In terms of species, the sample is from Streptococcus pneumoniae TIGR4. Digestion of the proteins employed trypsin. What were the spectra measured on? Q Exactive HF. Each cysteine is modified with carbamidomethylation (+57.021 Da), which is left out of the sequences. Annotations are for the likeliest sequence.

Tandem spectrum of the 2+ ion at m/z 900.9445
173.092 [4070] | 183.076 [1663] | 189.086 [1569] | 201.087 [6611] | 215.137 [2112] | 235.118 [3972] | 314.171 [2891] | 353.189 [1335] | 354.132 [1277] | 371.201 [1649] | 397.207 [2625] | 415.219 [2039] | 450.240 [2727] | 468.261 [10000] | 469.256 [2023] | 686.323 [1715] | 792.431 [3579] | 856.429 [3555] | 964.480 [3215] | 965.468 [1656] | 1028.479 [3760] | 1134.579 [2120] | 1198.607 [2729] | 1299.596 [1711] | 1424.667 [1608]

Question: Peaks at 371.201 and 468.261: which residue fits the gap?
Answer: Peak-to-peak difference 97.060; matches proline (P), residue mass 97.053.

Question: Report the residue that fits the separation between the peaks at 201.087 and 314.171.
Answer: The two peaks differ by 113.084; this matches leucine or isoleucine (L/I), residue mass 113.084.

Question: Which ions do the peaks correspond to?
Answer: y3 +HSK at 371.20 | y4 +P at 468.26 | y6 +AM[Oxidation] at 686.32 | y8 +GI at 856.43 | y10 +GD at 1028.48 | y12 +GL at 1198.61 | b2 +EA at 201.09 | b3 +L at 314.17 | b4 +T at 415.22 | y3-H2O at 353.19 | y4-H2O at 450.24 | y8-CH4SO at 792.43 | y10-CH4SO at 964.48 | b2-H2O at 183.08 | b4-H2O at 397.21 | a2 at 173.09 | internal TS at 189.09 | internal LT at 215.14 | internal PH at 235.12

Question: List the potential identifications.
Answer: EALTSTGLGDGIAM[Oxidation]PHSK (confidence 0.99)

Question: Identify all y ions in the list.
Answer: y3, y4, y6, y8, y10 and y12.

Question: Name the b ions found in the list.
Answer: b2, b3 and b4.

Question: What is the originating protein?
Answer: PTS system, fructose specific IIABC components (SP_0877, A0A0H2UPH7), residues 52 to 69.

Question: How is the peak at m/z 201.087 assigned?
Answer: The peak at m/z 201.087 is the ion b2, which here means the first 2 residues (EA), charge 1+.